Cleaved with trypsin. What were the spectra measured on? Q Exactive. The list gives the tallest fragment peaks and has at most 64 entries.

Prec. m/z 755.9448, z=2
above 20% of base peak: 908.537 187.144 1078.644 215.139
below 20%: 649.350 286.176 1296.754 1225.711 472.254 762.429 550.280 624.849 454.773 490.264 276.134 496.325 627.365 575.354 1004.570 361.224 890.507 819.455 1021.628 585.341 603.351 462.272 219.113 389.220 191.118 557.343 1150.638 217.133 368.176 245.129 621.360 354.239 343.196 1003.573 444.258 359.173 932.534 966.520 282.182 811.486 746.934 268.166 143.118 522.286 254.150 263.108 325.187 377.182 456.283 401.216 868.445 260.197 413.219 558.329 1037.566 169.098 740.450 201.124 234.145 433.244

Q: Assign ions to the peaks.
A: y2 (260.197); y4 (496.325); y5 (627.365); y6 (740.450); y7 (811.486); y8 (908.537); y8 2+ (454.773); y9 (1021.628); y10 (1078.644); y11 (1225.711); y12 (1296.754); b2 (215.139); b3 (286.176); b4 (433.244); b5 (490.264); b6 (603.351); b3-H2O (268.166); b5-H2O (472.254); b6-H2O (585.341); a2 (187.144); a5 (462.272); a6 (575.354); parent-H2O 2+ (746.934); internal PA (169.098); internal AF-CO (191.118); internal AF (219.113); internal AFG (276.134); internal IPA (282.182); internal MHV (368.176); internal LAFG (389.220); internal PAIM (413.219); internal PAIMH (550.280); internal PAIMHV (649.350)

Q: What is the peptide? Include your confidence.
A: TLAFGIPAIMHVLK, 99%

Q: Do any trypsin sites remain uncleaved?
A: Count: 0.

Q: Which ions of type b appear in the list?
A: b2, b3, b4, b5 and b6.

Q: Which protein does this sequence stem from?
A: DEAD-box ATP-dependent RNA helicase 5 (RH5, Q9C551), residues 165 to 178 (other genes whose proteins hold it: 2).

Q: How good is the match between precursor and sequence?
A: The calculated value is m/z 755.9443, and the resulting error is +0.6 ppm.